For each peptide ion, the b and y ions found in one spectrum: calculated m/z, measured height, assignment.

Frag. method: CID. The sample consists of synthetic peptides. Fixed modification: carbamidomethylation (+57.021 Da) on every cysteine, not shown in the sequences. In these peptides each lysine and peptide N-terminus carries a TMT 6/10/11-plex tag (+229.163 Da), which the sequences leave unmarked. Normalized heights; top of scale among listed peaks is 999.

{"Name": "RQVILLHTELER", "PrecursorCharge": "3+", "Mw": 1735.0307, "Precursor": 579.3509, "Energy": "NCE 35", "mass": [175.119,257.669,273.648,304.162,307.203,363.745,386.271,392.701,417.246,420.287,449.243,476.829,505.785,514.330,545.358,546.288,562.327,595.882,611.861,613.398,647.336,660.404,675.891,716.945,726.482,781.467,784.395,839.566,897.479,952.651,1010.563,1123.647,1222.715], "height": [150,60,10,20,160,380,70,410,310,609,70,699,120,60,769,460,230,150,40,80,999,519,40,260,160,889,719,290,230,470,90,20,10], "assignment": ["y1","b2(2+)","y4(2+)","y2","b3(2+)","b4(2+)","b1","y6(2+)","y3","b5(2+)","y7(2+)","b6(2+)","y8(2+)","b2","b7(2+)","y4","y9(2+)","b8(2+)","y10(2+)","b3","y5","b9(2+)","y11(2+)","b10(2+)","b4","b11(2+)","y6","b5","y7","b6","y8","y9","y10"]}

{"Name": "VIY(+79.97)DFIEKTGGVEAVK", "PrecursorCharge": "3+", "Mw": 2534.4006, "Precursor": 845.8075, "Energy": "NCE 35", "mass": [329.239,376.276,387.750,416.260,442.323,475.344,546.381,673.924,675.424,685.352,738.445,773.920,774.492,794.987,800.379,824.444,831.514,852.954,868.522,881.465,888.535,926.035,930.999,947.448,989.583,995.521,1031.039,1047.550,1060.532,1080.573,1104.092,1189.574,1346.841,1475.883,1546.832], "height": [270,420,10,20,160,160,360,599,400,110,340,330,380,270,999,140,240,70,859,180,450,160,529,210,380,509,380,210,250,350,759,949,30,20,10], "assignment": ["b1","y1","y5(2+)","y6(2+)","b2","y2","y3","y9(2+)","y4","b3","y10(2+)","b8(2+)","y5","y11(2+)","b4","b9(2+)","y6","b10(2+)","y12(2+)","b11(2+)","y7","y13(2+)","b12(2+)","b5","y8","b13(2+)","b14(2+)","y14(2+)","b6","b15(2+)","y15(2+)","b7","y9","y10","b8"]}

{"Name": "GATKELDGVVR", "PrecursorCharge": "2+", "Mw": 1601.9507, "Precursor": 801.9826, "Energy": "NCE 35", "mass": [274.187,287.192,358.229,430.277,459.276,473.292,529.834,545.304,587.348,615.858,623.372,658.388,665.393,714.927,787.431,816.534,945.577,1058.661,1144.689,1173.688,1230.709,1245.736,1329.778,1428.846], "height": [10,10,20,859,20,20,10,20,240,70,30,130,160,190,20,50,140,40,20,999,10,20,40,90], "assignment": ["y2","b1","b2","y4","b3","b5(2+)","b6(2+)","y5","b7(2+)","b8(2+)","y9(2+)","y6","b9(2+)","b10(2+)","y7","b4","b5","b6","y8","b7","b8","y9","b9","b10"]}

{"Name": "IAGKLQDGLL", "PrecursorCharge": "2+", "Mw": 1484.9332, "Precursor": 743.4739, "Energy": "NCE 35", "mass": [343.254,414.291,471.313,535.360,536.832,545.293,572.350,592.874,621.385,658.377,677.927,828.571,941.655,1015.635,1069.713,1072.656,1143.693], "height": [60,70,60,60,40,10,20,999,210,10,390,20,30,10,10,50,110], "assignment": ["b1","b2","b3","b6(2+)","y8(2+)","y5","y9(2+)","b7(2+)","b8(2+)","y6","b9(2+)","b4","b5","y7","b6","y8","y9"]}

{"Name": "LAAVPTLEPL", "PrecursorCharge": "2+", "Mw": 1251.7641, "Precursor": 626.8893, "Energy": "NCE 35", "mass": [229.155,343.254,358.197,471.281,485.328,584.397,669.382,782.497,895.581,910.524,1024.624], "height": [440,10,50,20,10,240,180,20,110,10,999], "assignment": ["y2","b1","y3","y4","b3","b4","y6","b6","b7","y9","b8"]}

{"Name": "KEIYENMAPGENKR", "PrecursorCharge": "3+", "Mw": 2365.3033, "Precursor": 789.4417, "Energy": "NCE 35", "mass": [323.714,358.739,415.281,465.272,496.813,500.790,561.334,566.311,587.428,618.355,623.332,646.420,683.876,687.854,716.471,719.394,767.921,769.385,775.462,825.927,829.555,832.484,890.448,929.537,992.618,1000.574,1096.603,1121.661,1131.614,1235.704,1245.657,1366.744,1374.700,1437.781,1720.898], "height": [49,122,97,244,122,97,268,97,122,999,366,97,634,122,195,634,390,195,97,122,49,97,122,804,73,171,292,219,49,73,73,73,24,122,24], "assignment": ["y3(2+)","b2(2+)","b3(2+)","y6(2+)","b4(2+)","y7(2+)","b5(2+)","y8(2+)","b1","b6(2+)","y9(2+)","y3","b7(2+)","y10(2+)","b2","b8(2+)","b9(2+)","y11(2+)","y4","y12(2+)","b3","y5","y13(2+)","y6","b4","y7","b13(2+)","b5","y8","b6","y9","b7","y10","b8","b11"]}

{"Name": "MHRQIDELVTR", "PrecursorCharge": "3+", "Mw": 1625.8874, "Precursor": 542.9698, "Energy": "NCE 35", "mass": [175.119,249.638,276.167,327.689,361.211,375.235,391.718,448.260,487.269,488.319,498.270,505.774,565.320,570.295,617.362,626.837,633.849,654.371,676.371,726.895,732.389,845.473,973.531], "height": [70,10,20,120,60,30,60,60,20,170,130,999,30,160,460,360,60,20,310,230,150,60,50], "assignment": ["y1","b2(2+)","y2","b3(2+)","b1","y3","b4(2+)","b5(2+)","y8(2+)","y4","b2","b6(2+)","y9(2+)","b7(2+)","y5","b8(2+)","y10(2+)","b3","b9(2+)","b10(2+)","y6","y7","y8"]}

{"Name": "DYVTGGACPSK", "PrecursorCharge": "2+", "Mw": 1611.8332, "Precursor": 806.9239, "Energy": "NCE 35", "mass": [345.197,376.276,463.308,508.260,560.361,607.329,708.377,720.391,765.398,791.428,822.419,848.450,893.457,905.471,1006.519,1053.487,1105.587,1237.572,1268.651], "height": [400,190,40,609,779,599,360,480,230,160,250,310,410,659,999,579,360,70,330], "assignment": ["b1","y1","y2","b2","y3","b3","b4","y4","b5","y5","b6","y6","b7","y7","y8","b8","y9","b10","y10"]}

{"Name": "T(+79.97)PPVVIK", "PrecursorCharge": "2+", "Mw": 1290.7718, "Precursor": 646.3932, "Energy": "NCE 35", "mass": [376.276,411.184,441.305,489.360,588.428,784.549,881.602,916.511], "height": [60,440,30,30,40,20,999,20], "assignment": ["y1","b1","y6(2+)","y2","y3","y5","y6","b6"]}

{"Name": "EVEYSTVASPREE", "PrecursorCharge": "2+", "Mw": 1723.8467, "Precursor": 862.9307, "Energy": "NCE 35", "mass": [277.103,359.213,458.281,530.257,587.324,617.289,634.294,683.828,688.326,724.883,750.387,787.394,789.404,837.419,888.442,938.467,975.474,1037.535,1108.572,1138.537,1195.604,1267.580,1366.649], "height": [20,310,200,170,410,160,30,30,250,350,180,100,999,170,120,150,220,160,260,350,160,190,200], "assignment": ["y2","b1","b2","y4","b3","y5","y11(2+)","y12(2+)","y6","b11(2+)","b4","y7","b12(2+)","b5","y8","b6","y9","b7","b8","y10","b9","y11","y12"]}

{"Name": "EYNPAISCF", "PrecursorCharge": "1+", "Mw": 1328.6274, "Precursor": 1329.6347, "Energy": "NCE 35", "mass": [522.276,636.319,694.323,733.372,804.409,808.366,917.493,971.429,1004.525,1164.556], "height": [120,529,100,170,699,20,999,10,290,240], "assignment": ["b2","b3","y6","b4","b5","y7","b6","y8","b7","b8"]}

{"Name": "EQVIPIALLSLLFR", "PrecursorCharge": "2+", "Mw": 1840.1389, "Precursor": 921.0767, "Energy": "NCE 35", "mass": [359.213,435.271,487.271,548.355,571.868,586.340,635.388,699.424,741.974,748.472,796.477,861.556,909.561,932.593,980.598,1045.677,1093.682,1142.730,1206.766,1255.814,1293.798,1354.882,1406.882,1482.941,1519.966,1667.035], "height": [110,10,280,20,10,460,40,689,20,50,30,40,40,50,70,20,40,999,50,290,10,130,10,130,30,50], "assignment": ["b1","y3","b2","y4","y10(2+)","b3","y5","b4","y13(2+)","y6","b5","y7","b6","y8","b7","y9","b8","y10","b9","y11","b10","y12","b11","y13","b12","b13"]}